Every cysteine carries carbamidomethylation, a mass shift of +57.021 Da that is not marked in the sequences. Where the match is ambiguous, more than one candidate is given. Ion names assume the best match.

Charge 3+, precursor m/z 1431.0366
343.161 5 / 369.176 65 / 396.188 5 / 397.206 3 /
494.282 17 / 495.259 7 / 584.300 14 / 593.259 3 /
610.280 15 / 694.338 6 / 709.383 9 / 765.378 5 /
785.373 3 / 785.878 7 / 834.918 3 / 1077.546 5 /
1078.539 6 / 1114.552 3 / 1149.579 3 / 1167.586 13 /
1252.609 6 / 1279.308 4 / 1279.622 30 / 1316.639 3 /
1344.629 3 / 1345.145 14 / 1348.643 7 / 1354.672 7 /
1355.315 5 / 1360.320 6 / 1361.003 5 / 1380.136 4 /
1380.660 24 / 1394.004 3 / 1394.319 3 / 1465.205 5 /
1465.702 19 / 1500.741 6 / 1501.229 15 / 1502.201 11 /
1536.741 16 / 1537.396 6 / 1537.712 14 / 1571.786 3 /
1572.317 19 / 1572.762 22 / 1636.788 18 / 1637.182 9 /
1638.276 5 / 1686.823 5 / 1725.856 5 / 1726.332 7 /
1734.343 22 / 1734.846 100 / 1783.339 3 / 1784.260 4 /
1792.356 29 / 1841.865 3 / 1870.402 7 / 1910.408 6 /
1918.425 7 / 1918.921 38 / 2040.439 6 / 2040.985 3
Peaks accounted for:
494.282 y3
1167.586 y9
584.300 y9^2
785.373 y12^2
834.918 y13^2
1078.539 y17^2
1344.629 y23^2
1380.136 y24^2
1465.205 y26^2
1500.741 y27^2
1571.786 y29^2
1734.343 y32^2
1918.425 y36^2
709.383 b7
1149.579 b11
1725.856 y32-NH3^2
1783.339 y33-NH3^2
Proposed sequence: ITP[Oxidation]QPGVDPVEAAAAVAGESSTATWTVVWTDLLTACDRYR, probability 0.20; else ITPQP[Oxidation]GVDPVEAAAAVAGESSTATWTVVWTDLLTACDRYR, probability 0.15
Measured neutral mass: 4290.088 Da

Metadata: Sample species: Phaeodactylum tricornutum. The enzyme used for digestion was trypsin. These spectra were measured on Q Exactive Plus.